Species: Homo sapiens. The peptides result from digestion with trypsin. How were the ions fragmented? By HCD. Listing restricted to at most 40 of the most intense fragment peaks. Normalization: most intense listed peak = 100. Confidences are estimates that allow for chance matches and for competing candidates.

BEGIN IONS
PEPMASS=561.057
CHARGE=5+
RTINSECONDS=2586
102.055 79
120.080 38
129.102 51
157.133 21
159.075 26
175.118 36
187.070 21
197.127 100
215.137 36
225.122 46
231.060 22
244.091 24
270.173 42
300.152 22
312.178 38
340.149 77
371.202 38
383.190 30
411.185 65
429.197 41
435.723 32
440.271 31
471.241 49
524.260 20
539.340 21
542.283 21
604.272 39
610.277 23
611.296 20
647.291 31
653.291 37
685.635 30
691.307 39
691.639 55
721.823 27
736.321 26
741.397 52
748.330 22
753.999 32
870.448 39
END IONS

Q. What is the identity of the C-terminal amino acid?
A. Arginine, written R.

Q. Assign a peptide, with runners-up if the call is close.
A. ELDAISTNEEEKEENEAESDVKHR, almost certain, 99%

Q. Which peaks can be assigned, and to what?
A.
  102.055 a_1
  159.075 internal DA-CO
  175.118 y_1
  187.070 internal DA
  215.137 a_2
  225.122 b_2-H2O
  244.091 internal NE
  270.173 y_4++
  300.152 internal LDA
  312.178 y_2
  340.149 b_3-H2O
  371.202 y_6++
  411.185 b_4-H2O
  429.197 b_4
  435.723 y_7++
  440.271 y_3
  471.241 y_8++
  539.340 y_4
  542.283 b_5
  610.277 y_15+++
  611.296 b_6-H2O
  653.291 y_16+++
  691.307 y_17+++
  691.639 y_17+++ isotope
  721.823 y_12++
  736.321 b_13-NH3++
  741.397 y_6
  753.999 y_19+++
  870.448 y_7

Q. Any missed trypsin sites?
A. 2 left uncut: after K12 and K22.

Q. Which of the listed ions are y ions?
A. y1, y2, y3, y4, y6, y7, y8, y12, y15, y16, y17 and y19.

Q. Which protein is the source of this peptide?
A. DNA primase small subunit (PRIM1, P49642), residues 356 to 379.

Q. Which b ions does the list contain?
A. b4 and b5.